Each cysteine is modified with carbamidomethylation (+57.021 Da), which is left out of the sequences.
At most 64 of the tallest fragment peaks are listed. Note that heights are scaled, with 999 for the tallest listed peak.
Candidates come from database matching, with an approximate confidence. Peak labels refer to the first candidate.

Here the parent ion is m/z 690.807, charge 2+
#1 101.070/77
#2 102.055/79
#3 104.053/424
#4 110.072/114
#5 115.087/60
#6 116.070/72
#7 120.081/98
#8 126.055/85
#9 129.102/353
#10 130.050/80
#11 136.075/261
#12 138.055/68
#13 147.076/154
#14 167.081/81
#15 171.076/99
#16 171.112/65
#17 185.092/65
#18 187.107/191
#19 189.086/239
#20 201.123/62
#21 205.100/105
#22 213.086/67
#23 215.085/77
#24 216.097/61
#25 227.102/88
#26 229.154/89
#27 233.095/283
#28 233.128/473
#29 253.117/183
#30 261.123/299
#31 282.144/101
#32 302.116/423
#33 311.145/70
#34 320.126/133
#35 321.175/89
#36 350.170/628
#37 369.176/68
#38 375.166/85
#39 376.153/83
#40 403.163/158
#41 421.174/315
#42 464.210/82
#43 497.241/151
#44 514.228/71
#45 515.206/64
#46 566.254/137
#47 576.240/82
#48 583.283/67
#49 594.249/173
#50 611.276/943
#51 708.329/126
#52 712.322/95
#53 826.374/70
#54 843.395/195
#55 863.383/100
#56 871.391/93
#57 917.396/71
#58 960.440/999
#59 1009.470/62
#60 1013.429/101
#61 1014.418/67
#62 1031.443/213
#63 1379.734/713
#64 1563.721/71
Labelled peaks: 104.053 immonium M, 136.075 immonium Y, 171.076 b2-H2O, 189.086 b2, 216.097 internal SGA, 253.117 y2, 282.144 internal PPS, 302.116 b3-H2O, 320.126 b3, 350.170 y3, 369.176 internal PPSS, 375.166 internal NPY, 403.163 b4-H2O, 421.174 b4, 464.210 y4, 863.383 y9, 917.396 b10, 960.440 y10, 1013.429 b11-H2O, 1014.418 b11-NH3, 1031.443 b11
Candidate: STMTPPSSGANPYA
P(correct): 99%
Mods: none
Formula: C58H89N15O22S
Calculated mass: 1379.6027 Da
Intensity explained: 42%
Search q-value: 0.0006
Protein's organism: Mus musculus
Residues whose order the peaks leave open: S1-T2, P6-A10, Y13-A14

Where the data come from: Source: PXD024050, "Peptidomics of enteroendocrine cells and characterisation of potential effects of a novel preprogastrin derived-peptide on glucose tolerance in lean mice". Species: Mus musculus. Enzyme: none (no digestion step). Recorded on Q Exactive.